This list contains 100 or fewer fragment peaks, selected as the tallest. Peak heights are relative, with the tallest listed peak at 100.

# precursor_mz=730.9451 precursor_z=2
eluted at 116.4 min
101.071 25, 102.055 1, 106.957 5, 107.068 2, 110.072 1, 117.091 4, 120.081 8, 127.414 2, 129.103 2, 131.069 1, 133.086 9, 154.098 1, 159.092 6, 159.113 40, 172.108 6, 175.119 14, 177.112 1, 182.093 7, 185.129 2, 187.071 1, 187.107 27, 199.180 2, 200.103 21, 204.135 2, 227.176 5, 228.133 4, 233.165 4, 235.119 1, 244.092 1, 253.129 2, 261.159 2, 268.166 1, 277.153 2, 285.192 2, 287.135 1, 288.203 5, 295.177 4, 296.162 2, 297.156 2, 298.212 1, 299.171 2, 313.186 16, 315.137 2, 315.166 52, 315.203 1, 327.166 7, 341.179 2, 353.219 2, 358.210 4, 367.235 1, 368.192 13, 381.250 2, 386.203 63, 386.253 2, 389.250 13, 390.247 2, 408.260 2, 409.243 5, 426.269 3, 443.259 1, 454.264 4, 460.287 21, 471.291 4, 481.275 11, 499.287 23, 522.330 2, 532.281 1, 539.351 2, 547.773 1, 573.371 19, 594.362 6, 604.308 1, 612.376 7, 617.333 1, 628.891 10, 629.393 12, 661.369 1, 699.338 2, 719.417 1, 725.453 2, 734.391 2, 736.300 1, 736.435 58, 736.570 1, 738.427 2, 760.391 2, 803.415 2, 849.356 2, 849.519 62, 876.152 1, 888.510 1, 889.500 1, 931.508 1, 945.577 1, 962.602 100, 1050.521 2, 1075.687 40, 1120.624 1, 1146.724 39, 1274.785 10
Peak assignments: y1 at 175.12, y2 at 288.20, y3 at 389.25, y4 at 460.29, y5 at 573.37, y6 at 736.44, y7 at 849.52, y8 at 962.60, y9 at 1075.69, y10 at 1146.72, y11 at 1274.79, b2 at 187.11, b3 at 315.17, b4 at 386.20, b5 at 499.29, b6 at 612.38, b7 at 725.45, b8 at 888.51, y4-NH3 at 443.26, y8-NH3 at 945.58, y11-H2O 2+ at 628.89, b3-H2O at 297.16, b4-H2O at 368.19, b5-H2O at 481.28, b6-H2O at 594.36, a2 at 159.11, a4 at 358.21, a5 at 471.29, internal QA-CO at 172.11, internal AI at 185.13, internal II-CO at 199.18, internal QA at 200.10, internal II at 227.18, internal VQ at 228.13, internal LY at 277.15, internal AII at 298.21, internal VQA at 299.17, internal QAI at 313.19, internal QAII at 426.27, immonium Q at 101.07, y11-H2O 2+ 13C at 629.39
Ranking:
* SVQAIILYLATLR 0.99
Elemental formula: C68H117N17O18
Monoisotopic mass: 1459.8762 Da
Mass error: -0.4 ppm
Backbone bonds with an ion: 11 of 12
From protein: AMP-dependent synthetase and ligase (Pden_1719, A1B2S2)
Position in protein: 63-75
Taxon: Paracoccus denitrificans
Precursor neutral mass: 1459.876 Da
Residues the ladder does not order: S1-V2

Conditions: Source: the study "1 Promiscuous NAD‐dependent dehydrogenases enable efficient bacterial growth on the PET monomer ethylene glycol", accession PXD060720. Source organism: Paracoccus denitrificans SD1. Sample conditions: material: cells. The proteins underwent trypsin digestion. MS/MS on Orbitrap Exploris 480, fragmentation by HCD.